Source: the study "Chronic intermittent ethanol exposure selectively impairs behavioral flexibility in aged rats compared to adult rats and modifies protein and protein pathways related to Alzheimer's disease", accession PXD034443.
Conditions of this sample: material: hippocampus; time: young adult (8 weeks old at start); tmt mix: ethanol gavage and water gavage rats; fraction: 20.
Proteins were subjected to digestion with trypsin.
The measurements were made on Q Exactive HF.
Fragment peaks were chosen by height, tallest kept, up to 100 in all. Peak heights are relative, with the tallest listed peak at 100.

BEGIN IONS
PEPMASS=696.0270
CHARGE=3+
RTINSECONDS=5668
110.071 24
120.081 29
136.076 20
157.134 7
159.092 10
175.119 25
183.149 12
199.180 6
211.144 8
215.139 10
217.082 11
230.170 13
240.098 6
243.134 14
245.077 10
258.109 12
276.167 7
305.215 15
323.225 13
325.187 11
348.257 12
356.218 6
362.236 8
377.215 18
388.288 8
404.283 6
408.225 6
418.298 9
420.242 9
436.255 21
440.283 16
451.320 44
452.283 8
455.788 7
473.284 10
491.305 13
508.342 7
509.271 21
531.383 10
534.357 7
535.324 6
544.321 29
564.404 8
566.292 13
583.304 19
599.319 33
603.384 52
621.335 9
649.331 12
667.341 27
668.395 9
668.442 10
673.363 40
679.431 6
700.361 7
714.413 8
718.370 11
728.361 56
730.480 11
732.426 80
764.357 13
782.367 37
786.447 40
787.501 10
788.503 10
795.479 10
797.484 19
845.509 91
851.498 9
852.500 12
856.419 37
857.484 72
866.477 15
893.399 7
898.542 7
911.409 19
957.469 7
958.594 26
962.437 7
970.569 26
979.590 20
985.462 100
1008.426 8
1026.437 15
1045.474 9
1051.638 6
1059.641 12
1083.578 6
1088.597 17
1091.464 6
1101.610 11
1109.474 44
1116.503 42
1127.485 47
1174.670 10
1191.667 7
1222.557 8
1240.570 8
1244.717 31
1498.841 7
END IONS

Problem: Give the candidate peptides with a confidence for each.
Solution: (tmtpro)-MYEQEMIAIEAAINR - almost certain, 99%

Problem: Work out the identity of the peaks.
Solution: 175.119 y1, 473.284 y4, 544.321 y5, 673.363 y6, 786.447 y7, 857.484 y8, 970.569 y9, 1101.610 y10, 436.255 b1, 599.319 b2, 728.361 b3, 856.419 b4, 985.462 b5, 1116.503 b6, 420.242 y8-H2O^2+, 700.361 a3, 957.469 a5, 136.076 immonium Y, 305.215 intact tag
Looks chimeric with: (tmtpro)-GM(ox)GTDEDTLIEILTTR/3 at m/z 695.70, with 276.167 y2, 377.215 y3, 509.271 b2, 566.292 b3, 603.384 y5, 667.341 b4, 732.426 y6, 782.367 b5, 845.509 y7, 911.409 b6, 958.594 y8, 1026.437 b7, 1059.641 y9, 1127.485 b8, 1174.670 y10, 1240.570 b9